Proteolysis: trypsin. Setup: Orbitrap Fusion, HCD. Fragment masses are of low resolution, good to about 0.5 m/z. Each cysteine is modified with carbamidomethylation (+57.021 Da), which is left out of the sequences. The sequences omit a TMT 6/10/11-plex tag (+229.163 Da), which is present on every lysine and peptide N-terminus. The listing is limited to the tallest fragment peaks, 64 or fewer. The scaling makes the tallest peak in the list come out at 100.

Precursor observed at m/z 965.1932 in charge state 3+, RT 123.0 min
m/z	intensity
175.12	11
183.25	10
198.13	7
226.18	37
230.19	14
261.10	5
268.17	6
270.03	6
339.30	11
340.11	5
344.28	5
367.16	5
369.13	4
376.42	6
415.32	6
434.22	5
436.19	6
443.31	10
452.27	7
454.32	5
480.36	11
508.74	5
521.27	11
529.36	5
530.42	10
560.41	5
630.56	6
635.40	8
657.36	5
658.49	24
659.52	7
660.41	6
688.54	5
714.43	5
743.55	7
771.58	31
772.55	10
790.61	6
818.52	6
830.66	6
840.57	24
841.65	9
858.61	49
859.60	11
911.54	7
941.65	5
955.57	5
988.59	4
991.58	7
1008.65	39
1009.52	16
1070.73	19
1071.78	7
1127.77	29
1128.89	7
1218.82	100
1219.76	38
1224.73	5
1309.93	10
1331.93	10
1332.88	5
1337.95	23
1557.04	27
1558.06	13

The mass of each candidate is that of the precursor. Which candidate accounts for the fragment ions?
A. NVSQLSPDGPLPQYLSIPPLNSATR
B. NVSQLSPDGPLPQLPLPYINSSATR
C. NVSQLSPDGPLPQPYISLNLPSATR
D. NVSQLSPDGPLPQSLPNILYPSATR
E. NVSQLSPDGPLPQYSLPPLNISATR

NVSQLSPDGPLPQLPLPYINSSATR, labeled B. b and y ions with a match: 15 for A, 21 for B, 17 for C, 15 for D and 16 for E.

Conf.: high
Marked peaks: {"175.12": "y1", "344.28": "b1", "415.32": "a2", "434.22": "y4", "443.31": "b2", "521.27": "y5", "530.42": "b3", "630.56": "a4", "635.40": "y6", "658.49": "b4", "659.52": "b4 13C", "743.55": "a5", "771.58": "b5", "772.55": "b5 13C", "830.66": "a6", "840.57": "b6-H2O", "841.65": "b6-H2O 13C", "858.61": "b6", "859.60": "b6 13C", "911.54": "y8", "955.57": "b7", "991.58": "y9-NH3", "1008.65": "y9", "1009.52": "y9 13C", "1070.73": "b8", "1071.78": "b8 13C", "1127.77": "b9", "1128.89": "b9 13C", "1218.82": "y11", "1219.76": "y11 13C", "1224.73": "b10", "1309.93": "b23++", "1331.93": "y12", "1332.88": "y12 13C", "1337.95": "b11", "1557.04": "y14", "1558.06": "y14 13C"}